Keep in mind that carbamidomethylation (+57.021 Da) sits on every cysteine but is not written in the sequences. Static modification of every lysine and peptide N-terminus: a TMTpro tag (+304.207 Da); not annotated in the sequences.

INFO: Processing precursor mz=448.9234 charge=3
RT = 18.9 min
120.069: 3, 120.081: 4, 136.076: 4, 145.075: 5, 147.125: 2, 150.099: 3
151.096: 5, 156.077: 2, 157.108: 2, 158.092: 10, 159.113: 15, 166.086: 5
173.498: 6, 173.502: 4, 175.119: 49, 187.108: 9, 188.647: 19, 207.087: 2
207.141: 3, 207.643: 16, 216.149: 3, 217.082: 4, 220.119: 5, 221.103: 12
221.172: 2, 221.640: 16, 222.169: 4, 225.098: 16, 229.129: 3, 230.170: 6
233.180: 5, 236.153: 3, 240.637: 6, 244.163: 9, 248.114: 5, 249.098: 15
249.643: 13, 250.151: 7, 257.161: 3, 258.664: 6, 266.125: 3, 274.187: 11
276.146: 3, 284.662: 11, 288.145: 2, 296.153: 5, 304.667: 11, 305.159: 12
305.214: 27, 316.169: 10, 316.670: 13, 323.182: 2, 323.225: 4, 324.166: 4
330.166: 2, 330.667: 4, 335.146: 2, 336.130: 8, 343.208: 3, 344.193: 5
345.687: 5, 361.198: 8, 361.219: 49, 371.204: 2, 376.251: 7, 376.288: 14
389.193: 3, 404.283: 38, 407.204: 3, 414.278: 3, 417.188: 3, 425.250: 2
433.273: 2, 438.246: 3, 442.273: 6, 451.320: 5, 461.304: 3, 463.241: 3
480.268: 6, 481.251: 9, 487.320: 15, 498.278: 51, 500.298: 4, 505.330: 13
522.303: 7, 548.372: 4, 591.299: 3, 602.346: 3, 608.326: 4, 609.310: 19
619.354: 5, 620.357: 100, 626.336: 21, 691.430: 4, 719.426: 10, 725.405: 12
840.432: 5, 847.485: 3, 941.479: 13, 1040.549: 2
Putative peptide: VTDVQHSVR, confident
Modified residues: only the fixed ones
Elemental formula: C51[13C]7H98N16[15N]2O18
Theoretical neutral mass: 1343.7482 Da
Mass error: +0.1 ppm
Explained intensity: 64%
Assigned peaks:
157.108: y1-H2O
158.092: y1-NH3
159.113: internal SV-CO
175.119: y1
187.108: internal SV
207.087: internal HS-H2O
217.082: internal TD
225.098: internal HS
240.637: y4-H2O^2
249.643: y4^2
257.161: y2-NH3
266.125: internal QH
274.187: y2
304.667: y5-H2O^2
305.159: y5-NH3^2
305.214: cleaved tag
324.166: internal HSV
343.208: y3-H2O
344.193: y3-NH3
361.219: y3
376.288: a1
404.283: b1
480.268: y4-H2O
481.251: y4-NH3
487.320: b2-H2O
498.278: y4
505.330: b2
602.346: b3-H2O
608.326: y5-H2O
609.310: y5-NH3
620.357: b3
626.336: y5
691.430: a4
719.426: b4
725.405: y6
840.432: y7
847.485: b5
941.479: y8

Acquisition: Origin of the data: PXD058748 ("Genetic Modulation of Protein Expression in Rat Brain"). This one is from Rattus norvegicus. Sample conditions: material: whole brain. Digestion of the proteins employed trypsin. Tandem mass spectra were obtained on Orbitrap Fusion by means of HCD fragmentation.